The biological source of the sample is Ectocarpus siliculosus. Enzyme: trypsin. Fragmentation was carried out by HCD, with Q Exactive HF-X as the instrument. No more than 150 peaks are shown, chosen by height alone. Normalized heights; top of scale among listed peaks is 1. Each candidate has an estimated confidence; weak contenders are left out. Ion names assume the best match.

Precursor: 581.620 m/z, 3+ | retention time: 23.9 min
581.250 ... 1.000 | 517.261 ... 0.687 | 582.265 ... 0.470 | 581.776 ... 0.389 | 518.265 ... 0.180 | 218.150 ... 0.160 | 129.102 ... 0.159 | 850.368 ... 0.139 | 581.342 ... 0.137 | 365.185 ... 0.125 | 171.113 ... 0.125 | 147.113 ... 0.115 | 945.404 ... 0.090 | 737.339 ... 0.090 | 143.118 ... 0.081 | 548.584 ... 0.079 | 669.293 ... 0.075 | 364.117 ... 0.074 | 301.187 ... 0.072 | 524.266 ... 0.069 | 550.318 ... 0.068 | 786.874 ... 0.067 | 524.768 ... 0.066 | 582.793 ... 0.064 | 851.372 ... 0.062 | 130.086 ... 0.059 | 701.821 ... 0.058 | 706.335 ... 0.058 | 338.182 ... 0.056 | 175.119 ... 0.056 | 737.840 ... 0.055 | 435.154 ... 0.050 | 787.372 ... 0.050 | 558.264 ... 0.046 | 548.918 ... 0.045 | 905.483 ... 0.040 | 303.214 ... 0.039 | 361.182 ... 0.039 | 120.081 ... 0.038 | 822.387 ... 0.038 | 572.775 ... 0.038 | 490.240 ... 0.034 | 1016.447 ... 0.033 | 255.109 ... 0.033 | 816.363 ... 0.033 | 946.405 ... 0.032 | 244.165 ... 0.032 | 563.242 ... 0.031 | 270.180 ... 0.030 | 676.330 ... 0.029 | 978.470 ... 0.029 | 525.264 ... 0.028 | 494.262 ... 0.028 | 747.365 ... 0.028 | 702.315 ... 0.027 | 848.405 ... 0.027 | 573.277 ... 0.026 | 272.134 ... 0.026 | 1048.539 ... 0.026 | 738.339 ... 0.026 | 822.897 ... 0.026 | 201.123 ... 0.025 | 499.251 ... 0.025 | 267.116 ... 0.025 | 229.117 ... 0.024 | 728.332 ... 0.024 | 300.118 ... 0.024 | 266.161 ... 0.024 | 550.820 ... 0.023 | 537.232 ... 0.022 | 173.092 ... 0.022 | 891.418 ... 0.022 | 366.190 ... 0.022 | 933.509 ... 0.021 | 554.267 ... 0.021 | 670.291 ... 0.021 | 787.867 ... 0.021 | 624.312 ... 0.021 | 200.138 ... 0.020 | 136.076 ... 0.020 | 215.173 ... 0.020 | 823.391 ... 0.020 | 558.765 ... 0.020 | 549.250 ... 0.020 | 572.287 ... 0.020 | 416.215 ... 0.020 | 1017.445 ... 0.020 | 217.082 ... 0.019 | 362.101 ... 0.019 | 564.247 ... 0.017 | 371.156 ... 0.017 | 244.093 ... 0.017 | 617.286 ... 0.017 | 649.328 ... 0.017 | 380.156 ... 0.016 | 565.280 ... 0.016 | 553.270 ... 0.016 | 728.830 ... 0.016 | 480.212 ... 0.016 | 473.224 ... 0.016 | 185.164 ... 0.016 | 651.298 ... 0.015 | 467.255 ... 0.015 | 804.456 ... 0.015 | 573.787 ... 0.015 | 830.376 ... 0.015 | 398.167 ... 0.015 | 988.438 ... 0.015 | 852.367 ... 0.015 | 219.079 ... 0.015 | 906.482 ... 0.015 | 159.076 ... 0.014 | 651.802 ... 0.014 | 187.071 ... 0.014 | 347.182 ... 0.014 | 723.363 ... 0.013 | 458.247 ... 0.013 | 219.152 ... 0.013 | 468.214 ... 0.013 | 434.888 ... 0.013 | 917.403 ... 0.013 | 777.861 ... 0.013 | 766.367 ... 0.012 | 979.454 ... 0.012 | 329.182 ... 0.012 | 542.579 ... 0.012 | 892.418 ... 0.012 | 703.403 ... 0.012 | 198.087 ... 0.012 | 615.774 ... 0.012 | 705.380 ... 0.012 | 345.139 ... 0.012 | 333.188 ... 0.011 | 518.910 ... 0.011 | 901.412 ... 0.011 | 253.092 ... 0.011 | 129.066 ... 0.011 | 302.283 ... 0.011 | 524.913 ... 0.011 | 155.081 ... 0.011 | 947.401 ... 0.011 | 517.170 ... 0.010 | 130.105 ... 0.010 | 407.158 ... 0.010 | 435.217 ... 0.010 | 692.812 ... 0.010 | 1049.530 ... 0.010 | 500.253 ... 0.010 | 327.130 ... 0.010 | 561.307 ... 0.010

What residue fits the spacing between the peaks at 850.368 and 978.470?
The gap comes to 128.102. The residue that fits is lysine (K), residue mass 128.095.

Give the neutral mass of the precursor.
Applying (m/z − 1.00728) × 3 yields 1741.838 Da.

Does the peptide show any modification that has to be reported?
No, there is none to report.

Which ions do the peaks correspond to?
175.119 y1+ +R, 361.182 y3+ +GE, 850.368 y7+, 978.470 y8+ +K, 558.264 y9++ +H, 615.774 y10++ +D, 651.298 y11++ +A, 701.821 y12++ +T, 737.339 y13++ +A, 786.874 y14++ +V, 822.387 y15++ +A, 171.113 b2+ +VA, 270.180 b3+ +V, 692.812 y12-H2O++, 728.332 y13-H2O++, 777.861 y14-H2O++, 143.118 a2+, 136.076 imm(Y), 558.765 y9++ isotope, 651.802 y11++ isotope, 728.830 y13-H2O++ isotope, 737.840 y13++ isotope, 738.339 y13++ 2nd isotope, 787.372 y14++ isotope, 787.867 y14++ 2nd isotope, 851.372 y7+ isotope

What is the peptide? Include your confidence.
VAVATADHKPYNDGER (prob. 0.99)
Probably co-isolated: DRPANDFEAK (2+, m/z 581.78): 147.113 y1+, 218.150 y2+, 272.134 b2+, 494.262 y4+, 554.267 b5+, 669.293 b6+, 816.363 b7+, 891.418 y8+, 945.404 b8+, 1016.447 b9+